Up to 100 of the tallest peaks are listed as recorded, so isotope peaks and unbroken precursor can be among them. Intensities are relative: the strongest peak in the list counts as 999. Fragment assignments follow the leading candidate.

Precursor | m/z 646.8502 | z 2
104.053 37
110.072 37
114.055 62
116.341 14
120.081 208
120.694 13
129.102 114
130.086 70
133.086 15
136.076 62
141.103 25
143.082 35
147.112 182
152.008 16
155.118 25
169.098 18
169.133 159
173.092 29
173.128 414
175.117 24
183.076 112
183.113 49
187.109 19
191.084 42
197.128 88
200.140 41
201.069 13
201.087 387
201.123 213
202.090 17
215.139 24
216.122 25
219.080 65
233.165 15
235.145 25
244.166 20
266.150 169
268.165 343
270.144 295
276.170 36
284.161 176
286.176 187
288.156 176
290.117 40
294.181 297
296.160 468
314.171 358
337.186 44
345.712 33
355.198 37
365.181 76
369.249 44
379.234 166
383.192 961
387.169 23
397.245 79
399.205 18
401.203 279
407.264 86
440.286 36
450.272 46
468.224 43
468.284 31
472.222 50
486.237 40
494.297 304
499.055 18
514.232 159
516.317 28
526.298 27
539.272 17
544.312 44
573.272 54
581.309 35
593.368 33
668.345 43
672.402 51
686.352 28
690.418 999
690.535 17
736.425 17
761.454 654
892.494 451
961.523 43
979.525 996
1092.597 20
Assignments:
  104.053 Imm-M
  114.055 b1
  120.081 Imm-F
  129.102 y1-H2O
  130.086 y1-NH3
  141.103 internal-AP-CO
  147.112 y1
  169.098 internal-AP
  169.133 internal-PV-CO
  173.092 a2
  173.128 internal-SL-CO
  183.076 b2-H2O
  183.113 internal-SL-H2O
  187.109 internal-VS
  191.084 internal-SM-CO
  197.128 internal-PV
  201.069 internal-SM-H2O
  201.087 b2
  201.123 internal-SL
  202.090 b2 M+1
  219.080 internal-SM
  266.150 internal-PVS-H2O
  268.165 internal-APV
  270.144 internal-SLS-H2O
  276.170 y2-H2O
  284.161 internal-PVS
  286.176 a3
  288.156 internal-SLS
  290.117 internal-SMA
  294.181 y2
  296.160 b3-H2O
  314.171 b3
  345.712 y6 2+
  355.198 internal-APVS
  383.192 b4-H2O
  387.169 internal-SMAP
  397.245 internal-PVSI
  399.205 internal-MAPV
  401.203 b4
  407.264 y3
  494.297 y4
  514.232 b5-H2O
  544.312 internal-PVSIF
  593.368 y5
  672.402 y6-H2O
  690.418 y6
  761.454 y7
  892.494 y8
  961.523 y9-H2O
  979.525 y9
What it could be:
1. [+42.0106]-ASLSMAPVSIFK (0.99)
Chemical formula: C59H97N13O17S
Calculated monoisotopic mass: 1291.6846 Da
Matched intensity: 89%
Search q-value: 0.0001
Protein match: T-complex protein 1 subunit beta (cct2, Q6PBW6)
Precursor neutral mass: 1291.686 Da

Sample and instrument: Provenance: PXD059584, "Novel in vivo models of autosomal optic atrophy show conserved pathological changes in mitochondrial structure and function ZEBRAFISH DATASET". Sample species: Danio rerio. Recorded for this sample: material: larval heads. The proteins were cleaved with trypsin. The mass spectrometer used for acquisition was Q Exactive. Charge deconvolution was applied to those fragments whose charge was readable.